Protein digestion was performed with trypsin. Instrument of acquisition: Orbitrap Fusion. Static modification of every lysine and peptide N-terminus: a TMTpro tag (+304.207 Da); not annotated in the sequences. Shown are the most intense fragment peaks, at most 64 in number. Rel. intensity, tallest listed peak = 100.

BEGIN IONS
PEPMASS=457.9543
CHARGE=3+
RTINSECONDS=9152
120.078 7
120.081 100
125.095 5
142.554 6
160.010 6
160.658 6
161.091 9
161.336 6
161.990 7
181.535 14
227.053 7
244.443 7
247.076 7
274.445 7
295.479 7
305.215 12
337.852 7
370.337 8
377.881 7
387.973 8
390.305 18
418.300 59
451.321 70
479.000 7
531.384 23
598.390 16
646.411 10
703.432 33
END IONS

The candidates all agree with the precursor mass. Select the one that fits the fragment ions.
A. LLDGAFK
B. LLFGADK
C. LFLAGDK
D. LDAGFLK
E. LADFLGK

It's A: LLDGAFK. How many b and y ions match? 6 for A, 3 for B, 2 for C, 2 for D and 2 for E.

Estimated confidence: high
Fragment ions: 451.321 = y1+ | 598.390 = y2+ | 418.300 = b1+ | 531.384 = b2+ | 646.411 = b3+ | 703.432 = b4+ | 390.305 = a1+ | 120.081 = immonium F | 305.215 = whole tag